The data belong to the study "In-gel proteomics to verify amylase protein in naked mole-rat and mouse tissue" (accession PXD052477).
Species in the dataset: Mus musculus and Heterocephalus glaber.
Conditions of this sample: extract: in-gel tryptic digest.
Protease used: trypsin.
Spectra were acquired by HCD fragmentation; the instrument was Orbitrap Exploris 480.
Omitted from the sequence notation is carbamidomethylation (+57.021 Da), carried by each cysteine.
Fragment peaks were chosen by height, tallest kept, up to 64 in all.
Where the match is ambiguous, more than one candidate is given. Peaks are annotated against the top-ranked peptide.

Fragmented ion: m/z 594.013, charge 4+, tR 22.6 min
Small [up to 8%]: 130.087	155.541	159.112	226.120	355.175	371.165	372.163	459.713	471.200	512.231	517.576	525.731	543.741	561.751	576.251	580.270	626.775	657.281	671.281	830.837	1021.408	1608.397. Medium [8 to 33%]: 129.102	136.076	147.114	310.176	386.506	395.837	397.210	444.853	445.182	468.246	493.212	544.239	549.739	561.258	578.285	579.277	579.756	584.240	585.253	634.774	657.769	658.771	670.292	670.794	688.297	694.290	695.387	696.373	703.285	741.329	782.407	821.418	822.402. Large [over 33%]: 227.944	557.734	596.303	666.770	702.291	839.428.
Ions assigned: 147.11 = y1, 310.18 = y2, 397.21 = y3, 468.25 = y4, 596.30 = y5, 782.41 = y7, 839.43 = y8, 576.25 = y21 4+, 741.33 = b7, 371.17 = b7 2+, 493.21 = b9 2+, 557.73 = b10 2+, 372.16 = b10 3+, 395.84 = b11 3+, 666.77 = b12 2+, 444.85 = b12 3+, 702.29 = b13 2+, 129.10 = y1-H2O, 130.09 = y1-NH3, 579.28 = y5-NH3, 821.42 = y8-H2O, 822.40 = y8-NH3, 584.24 = b11-H2O 2+, 657.77 = b12-H2O 2+, 830.84 = b16-H2O 2+, 136.08 = imm. Y
Candidates: {"ASSHSRDPM[+15.9949]EAM[+15.9949]AMGSVQASYK": 0.55, "ASSHSRDPMEAM[+15.9949]AM[+15.9949]GSVQASYK": 0.30, "ASSHSRDPM[+15.9949]EAMAM[+15.9949]GSVQASYK": 0.15}
These differ only in where the modification sits.
Neutral mass: 2372.023 Da